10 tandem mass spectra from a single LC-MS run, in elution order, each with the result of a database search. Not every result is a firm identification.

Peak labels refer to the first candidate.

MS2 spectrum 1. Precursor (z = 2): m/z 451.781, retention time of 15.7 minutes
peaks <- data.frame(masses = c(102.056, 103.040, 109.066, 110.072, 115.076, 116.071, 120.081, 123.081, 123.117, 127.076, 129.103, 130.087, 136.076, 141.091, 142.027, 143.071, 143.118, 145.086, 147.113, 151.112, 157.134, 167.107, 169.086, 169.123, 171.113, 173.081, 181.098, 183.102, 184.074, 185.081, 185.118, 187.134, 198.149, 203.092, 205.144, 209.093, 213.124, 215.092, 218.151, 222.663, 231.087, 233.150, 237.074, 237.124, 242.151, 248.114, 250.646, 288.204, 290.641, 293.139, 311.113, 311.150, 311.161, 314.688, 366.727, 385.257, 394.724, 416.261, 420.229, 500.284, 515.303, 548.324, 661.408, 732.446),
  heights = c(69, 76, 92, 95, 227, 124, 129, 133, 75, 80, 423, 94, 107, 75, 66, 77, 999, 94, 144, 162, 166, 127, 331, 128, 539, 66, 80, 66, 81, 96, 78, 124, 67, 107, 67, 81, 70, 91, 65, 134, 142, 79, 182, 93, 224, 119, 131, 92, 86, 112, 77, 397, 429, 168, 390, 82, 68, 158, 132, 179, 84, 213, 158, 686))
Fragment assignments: -
Possible identities: none found

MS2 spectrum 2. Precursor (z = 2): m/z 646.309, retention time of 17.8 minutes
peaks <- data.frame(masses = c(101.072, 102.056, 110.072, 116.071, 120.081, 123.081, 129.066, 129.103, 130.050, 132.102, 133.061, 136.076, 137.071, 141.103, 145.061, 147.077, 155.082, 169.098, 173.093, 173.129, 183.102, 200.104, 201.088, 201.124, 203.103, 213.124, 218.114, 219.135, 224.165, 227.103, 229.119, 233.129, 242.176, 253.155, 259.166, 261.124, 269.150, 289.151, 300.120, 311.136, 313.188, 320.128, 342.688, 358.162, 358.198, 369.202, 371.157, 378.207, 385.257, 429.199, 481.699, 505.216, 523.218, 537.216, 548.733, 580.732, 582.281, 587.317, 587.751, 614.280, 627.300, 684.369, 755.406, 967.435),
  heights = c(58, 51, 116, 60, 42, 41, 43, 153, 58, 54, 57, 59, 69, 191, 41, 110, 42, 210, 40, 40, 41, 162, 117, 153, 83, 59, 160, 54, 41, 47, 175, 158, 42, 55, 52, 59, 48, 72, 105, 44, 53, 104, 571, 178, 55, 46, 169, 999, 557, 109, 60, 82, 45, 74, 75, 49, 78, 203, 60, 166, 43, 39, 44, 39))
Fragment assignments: -
Possible identities: unidentified

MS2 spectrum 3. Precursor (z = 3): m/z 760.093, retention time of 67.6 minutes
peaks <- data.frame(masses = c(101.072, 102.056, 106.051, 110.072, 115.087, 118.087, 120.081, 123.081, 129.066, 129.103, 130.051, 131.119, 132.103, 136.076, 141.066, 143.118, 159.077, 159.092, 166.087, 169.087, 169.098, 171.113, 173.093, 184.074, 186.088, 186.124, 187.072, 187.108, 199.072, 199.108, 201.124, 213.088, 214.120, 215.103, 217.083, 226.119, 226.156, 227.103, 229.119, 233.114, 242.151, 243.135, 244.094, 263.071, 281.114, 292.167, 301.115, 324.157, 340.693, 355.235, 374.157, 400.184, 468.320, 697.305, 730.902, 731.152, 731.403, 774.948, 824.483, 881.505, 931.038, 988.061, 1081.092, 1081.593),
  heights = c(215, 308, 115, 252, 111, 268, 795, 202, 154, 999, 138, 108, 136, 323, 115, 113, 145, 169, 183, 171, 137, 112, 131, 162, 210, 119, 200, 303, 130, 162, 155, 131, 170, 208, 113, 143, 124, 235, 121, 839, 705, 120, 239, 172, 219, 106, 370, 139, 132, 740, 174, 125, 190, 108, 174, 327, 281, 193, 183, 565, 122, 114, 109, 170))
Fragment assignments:
  118.087 y1
  233.114 y2
  242.151 b2
  355.235 b3
  468.320 b4
  774.948 b15 2+
  824.483 b16 2+
  881.505 b17 2+
  931.038 b18 2+
  988.061 b20 2+
  1081.092 b22 2+
  215.103 y2-H2O
  400.184 y5-H2O
  186.088 int(GGA)
  214.120 int(VGG)
  244.094 int(GAD)
  301.115 int(GGAD)
  101.072 Q immonium
  102.056 E immonium
  1081.593 b22 2+ 13C
Possible identities:
1. LQLLPKGTGRNLEGAVNVGGADV 0.90
Cleavages seen: 10 of 22 | Taxon: Mus musculus

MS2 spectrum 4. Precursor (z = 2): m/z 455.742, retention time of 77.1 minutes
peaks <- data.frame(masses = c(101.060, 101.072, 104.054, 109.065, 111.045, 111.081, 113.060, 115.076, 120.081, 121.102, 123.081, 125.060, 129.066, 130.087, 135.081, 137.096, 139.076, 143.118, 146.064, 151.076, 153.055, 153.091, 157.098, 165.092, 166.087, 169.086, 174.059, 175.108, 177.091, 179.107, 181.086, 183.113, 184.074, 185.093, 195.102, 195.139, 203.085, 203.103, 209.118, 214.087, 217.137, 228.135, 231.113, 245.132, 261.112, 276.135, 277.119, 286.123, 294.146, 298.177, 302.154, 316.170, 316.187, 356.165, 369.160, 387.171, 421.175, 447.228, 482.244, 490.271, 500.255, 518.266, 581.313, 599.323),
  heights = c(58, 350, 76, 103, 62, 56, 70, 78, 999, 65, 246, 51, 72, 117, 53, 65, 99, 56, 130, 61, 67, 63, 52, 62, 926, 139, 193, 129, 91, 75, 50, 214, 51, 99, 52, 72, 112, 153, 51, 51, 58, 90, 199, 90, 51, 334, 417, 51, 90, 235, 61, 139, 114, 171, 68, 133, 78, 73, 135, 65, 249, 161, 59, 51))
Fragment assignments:
  166.087 y1
  294.146 y2
  203.103 b2
  316.187 b3
  447.228 b4
  518.266 b5
  276.135 y2-H2O
  277.119 y2-NH3
  185.093 b2-H2O
  298.177 b3-H2O
  500.255 b5-H2O
  599.323 b6-H2O
  175.108 a2
  490.271 a5
  203.085 int(MA)
  217.137 int(IM-CO)
  228.135 int(VQ)
  245.132 int(IM)
  302.154 int(MAV)
  316.170 int(IMA)
  101.072 Q immonium
  104.054 M immonium
  120.081 F immonium
Possible identities:
1. TTIMAVQF 0.95
Cleavages seen: 6 of 7 | Taxon: Mus musculus

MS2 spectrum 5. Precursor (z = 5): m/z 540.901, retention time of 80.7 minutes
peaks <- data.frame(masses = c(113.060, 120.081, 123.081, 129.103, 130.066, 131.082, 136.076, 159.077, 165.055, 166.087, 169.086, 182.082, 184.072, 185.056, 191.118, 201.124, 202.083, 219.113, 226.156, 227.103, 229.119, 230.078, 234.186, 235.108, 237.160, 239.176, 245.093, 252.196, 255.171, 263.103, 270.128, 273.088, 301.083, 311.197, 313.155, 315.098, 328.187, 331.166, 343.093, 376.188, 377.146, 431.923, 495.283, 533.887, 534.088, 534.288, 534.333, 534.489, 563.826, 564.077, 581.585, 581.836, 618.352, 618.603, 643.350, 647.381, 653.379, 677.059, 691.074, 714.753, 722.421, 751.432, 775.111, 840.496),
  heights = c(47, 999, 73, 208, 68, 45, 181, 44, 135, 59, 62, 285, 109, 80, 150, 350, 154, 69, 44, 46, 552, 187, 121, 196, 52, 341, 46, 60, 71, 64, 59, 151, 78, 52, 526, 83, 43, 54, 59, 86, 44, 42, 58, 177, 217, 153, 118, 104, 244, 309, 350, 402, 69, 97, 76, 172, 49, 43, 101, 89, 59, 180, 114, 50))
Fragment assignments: -
Possible identities: none found

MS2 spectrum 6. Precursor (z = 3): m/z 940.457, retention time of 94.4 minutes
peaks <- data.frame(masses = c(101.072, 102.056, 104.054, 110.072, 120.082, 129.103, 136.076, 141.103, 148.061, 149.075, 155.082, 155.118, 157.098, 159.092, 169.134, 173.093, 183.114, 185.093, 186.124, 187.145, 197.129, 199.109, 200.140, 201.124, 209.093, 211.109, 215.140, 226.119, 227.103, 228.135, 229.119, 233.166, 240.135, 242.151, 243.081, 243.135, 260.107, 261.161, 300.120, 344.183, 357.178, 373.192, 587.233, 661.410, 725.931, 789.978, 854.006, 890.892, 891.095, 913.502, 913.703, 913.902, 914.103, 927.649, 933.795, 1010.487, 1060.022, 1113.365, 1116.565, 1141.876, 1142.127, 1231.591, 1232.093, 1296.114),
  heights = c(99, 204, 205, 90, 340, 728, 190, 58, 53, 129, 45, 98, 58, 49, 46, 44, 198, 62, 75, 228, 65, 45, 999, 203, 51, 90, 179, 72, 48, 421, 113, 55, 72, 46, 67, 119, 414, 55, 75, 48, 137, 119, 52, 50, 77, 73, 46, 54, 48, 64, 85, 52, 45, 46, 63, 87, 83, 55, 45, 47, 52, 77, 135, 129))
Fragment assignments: -
Possible identities: none found

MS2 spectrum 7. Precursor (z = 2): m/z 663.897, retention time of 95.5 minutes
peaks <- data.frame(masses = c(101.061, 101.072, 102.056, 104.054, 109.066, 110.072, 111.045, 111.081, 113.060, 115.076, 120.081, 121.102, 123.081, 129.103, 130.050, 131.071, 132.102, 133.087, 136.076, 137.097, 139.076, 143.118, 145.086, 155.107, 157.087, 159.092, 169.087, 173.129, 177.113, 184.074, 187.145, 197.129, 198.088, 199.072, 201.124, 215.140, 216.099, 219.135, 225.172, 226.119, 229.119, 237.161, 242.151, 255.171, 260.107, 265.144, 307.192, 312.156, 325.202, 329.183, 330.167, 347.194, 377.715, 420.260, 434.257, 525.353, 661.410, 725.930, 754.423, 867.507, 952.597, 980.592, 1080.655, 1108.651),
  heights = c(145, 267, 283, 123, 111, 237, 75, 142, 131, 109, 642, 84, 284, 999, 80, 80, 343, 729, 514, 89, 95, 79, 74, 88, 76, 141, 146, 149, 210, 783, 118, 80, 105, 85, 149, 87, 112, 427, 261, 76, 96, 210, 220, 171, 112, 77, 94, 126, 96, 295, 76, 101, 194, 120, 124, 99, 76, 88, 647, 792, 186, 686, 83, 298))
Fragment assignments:
  132.102 y1
  219.135 y2
  347.194 y3
  525.353 b5
  754.423 b7
  377.715 b7 2+
  867.507 b8
  434.257 b8 2+
  980.592 b9
  1108.651 b10
  201.124 y2-H2O
  329.183 y3-H2O
  330.167 y3-NH3
  952.597 a9
  1080.655 a10
  101.072 Q immonium
Possible identities:
1. AARIINDLLQSL 0.98
Cleavages seen: 6 of 11 | Taxon: Mus musculus

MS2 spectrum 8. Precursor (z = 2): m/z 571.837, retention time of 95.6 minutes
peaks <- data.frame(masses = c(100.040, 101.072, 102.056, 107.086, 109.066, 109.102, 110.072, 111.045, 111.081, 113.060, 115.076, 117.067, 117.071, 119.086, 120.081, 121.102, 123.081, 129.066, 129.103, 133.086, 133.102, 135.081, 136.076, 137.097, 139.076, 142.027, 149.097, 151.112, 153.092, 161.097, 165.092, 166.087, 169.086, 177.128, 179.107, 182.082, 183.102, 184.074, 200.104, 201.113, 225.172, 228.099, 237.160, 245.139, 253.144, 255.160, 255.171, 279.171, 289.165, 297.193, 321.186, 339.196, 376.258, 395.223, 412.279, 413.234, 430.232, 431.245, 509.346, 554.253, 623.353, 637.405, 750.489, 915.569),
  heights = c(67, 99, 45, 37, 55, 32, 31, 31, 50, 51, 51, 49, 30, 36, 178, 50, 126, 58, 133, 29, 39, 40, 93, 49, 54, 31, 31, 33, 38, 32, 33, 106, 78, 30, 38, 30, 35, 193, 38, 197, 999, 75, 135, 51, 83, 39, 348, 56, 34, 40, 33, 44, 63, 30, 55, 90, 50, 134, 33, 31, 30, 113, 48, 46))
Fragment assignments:
  166.087 y1
  279.171 y2
  915.569 y8
  100.040 b1
  228.099 b2
  623.353 b6
  200.104 a2
  101.072 Q immonium
  120.081 F immonium
Possible identities:
1. (ac)-GQPAKVLQLF 0.60

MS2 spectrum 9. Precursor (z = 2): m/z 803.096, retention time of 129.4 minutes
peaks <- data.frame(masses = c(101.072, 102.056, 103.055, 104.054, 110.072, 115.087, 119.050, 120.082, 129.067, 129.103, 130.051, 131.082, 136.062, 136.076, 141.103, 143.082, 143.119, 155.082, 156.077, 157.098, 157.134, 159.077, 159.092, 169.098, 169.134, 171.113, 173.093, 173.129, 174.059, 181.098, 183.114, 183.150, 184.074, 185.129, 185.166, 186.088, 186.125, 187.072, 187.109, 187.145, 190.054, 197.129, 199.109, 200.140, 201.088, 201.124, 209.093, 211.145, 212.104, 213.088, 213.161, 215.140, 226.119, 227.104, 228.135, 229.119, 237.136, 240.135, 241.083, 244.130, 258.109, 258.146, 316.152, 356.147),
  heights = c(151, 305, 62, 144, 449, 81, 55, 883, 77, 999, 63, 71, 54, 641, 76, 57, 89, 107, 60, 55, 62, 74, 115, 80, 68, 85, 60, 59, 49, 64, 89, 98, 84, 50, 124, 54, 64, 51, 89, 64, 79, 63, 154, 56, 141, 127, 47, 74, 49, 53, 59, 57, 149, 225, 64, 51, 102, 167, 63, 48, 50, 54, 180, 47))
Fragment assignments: -
Possible identities: no reliable match

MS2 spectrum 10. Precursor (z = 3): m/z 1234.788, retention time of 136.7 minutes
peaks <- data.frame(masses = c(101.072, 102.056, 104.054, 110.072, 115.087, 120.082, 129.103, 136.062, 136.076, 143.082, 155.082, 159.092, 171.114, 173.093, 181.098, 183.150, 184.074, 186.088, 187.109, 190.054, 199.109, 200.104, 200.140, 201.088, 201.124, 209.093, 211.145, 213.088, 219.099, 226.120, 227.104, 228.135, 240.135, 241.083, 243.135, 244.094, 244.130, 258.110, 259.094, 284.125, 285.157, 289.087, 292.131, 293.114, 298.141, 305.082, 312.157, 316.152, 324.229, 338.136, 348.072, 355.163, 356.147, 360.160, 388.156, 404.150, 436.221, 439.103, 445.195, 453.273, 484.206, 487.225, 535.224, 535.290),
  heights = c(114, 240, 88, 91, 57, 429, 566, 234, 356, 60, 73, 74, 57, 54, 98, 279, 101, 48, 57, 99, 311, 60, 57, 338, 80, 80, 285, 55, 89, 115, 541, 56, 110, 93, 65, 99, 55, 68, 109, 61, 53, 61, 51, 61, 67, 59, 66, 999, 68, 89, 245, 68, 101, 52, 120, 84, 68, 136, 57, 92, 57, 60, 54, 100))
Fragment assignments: -
Possible identities: none found

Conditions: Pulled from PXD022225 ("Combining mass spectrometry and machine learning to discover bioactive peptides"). The analysed material came from Mus musculus. Conditions of this sample: material: brain; strain: C57BL/KS; genotype: Lepr db/+; health: lean control; time: age 15 weeks. The peptides under study were measured in the absence of a protease digestion step. Peptide fragmentation: HCD.